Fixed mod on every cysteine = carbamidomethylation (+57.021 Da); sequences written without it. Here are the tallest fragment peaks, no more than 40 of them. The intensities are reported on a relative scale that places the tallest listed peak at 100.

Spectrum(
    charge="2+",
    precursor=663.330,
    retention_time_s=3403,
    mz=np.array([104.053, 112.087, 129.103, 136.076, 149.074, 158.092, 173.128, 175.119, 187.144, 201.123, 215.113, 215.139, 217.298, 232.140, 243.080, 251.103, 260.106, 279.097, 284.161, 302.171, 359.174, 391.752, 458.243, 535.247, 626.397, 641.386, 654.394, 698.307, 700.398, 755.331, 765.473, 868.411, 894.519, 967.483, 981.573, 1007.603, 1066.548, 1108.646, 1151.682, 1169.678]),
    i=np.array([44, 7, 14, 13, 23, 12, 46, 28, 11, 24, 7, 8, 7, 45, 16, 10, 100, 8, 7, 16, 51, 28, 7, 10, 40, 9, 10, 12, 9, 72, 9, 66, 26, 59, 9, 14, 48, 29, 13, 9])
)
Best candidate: MQVVLGYSTDGR - near certain
Modifications: none | Matched intensity: 62% | Bonds covered: 8 of 11 | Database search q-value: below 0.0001 | Protein: Osmoprotectant ABC transporter substrate-binding protein (IGS65_007395, A0AAX1K1X3) | Protein's organism: Streptococcus mutans | Measured neutral mass: 1324.645 Da
Fragment annotation: 175.119 [y1]; 232.140 [y2]; 535.247 [y5]; 698.307 [y6]; 755.331 [y7]; 868.411 [y8]; 967.483 [y9]; 1066.548 [y10]; 260.106 [b2]; 359.174 [b3]; 458.243 [b4]; 158.092 [y1-NH3]; 215.113 [y2-NH3]; 243.080 [b2-NH3]; 251.103 [internal YS]; 104.053 [Imm-M]; 112.087 [Imm-R-NH3]; 136.076 [Imm-Y]
Another precursor seems to contribute: SITLERPALLGR/2 at m/z 663.40, with 201.123 [b2]; 302.171 [b3]; 626.397 [y6]; 700.398 [b6]; 981.573 [b9]; 1151.682 [b11]

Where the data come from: Species: Streptococcus mutans serotype C. The sample: material: cytoplasmic membrane; medium: Terleckyj defined medium; genotype: wild type. Proteolytic enzyme: trypsin. Instrument of acquisition: Q Exactive HF.